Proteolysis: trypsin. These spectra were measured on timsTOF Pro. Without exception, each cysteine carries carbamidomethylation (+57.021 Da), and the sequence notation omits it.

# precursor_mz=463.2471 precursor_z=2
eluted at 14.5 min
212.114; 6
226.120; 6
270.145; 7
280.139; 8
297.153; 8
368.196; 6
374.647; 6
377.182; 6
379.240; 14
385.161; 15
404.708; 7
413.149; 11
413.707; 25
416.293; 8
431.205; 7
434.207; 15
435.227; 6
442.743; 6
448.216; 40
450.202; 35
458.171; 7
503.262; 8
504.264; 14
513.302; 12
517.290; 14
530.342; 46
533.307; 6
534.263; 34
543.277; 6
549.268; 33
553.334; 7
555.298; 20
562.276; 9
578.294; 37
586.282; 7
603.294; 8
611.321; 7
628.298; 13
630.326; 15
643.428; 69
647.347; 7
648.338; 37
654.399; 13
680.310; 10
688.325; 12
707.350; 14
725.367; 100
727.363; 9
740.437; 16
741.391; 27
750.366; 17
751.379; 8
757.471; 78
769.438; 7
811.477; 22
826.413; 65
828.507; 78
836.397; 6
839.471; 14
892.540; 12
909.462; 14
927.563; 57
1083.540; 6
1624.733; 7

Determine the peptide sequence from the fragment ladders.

The precursor has m/z 463.2471 and charge 2+, which gives a neutral mass of 924.480 Da.

The y ions, taken from the C-terminus, build up from water plus a proton (19.018):
y(n) 450.202: +431.184 = a gap of unknown composition
y(n) 578.294: +128.092 = K
y(n) 725.367: +147.073 = F
y(n) 826.413: +101.046 = T
Remaining mass between the last y ion and MH+: 99.07 = V

Reading the b ions from the N-terminus, with a proton (1.007) as the start:
b(n) 533.307: +532.300 = a gap of unknown composition
b(n) 648.338: +115.031 = D
MH+ - H2O - last b ion: 259.14 = maybe K + M; order not shown

Between the cleavages of b 533.307 and y 450.202, by the precursor mass: 57.01 = G

Together the steps give VTFKGD{259.14}, with each open stretch written as its mass.

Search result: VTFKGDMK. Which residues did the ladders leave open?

259.14 = MK (calculated 259.135)
Peptide mass: 924.474 Da (calculated).

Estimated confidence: 0.99
Peak assignments: 450.202 (y4); 578.294 (y5); 725.367 (y6); 826.413 (y7); 413.707 (y7^2+); 533.307 (b5); 648.338 (b6); 707.350 (y6-H2O); 404.708 (y7-H2O^2+); 630.326 (b6-H2O); 448.216 (int(FKGD))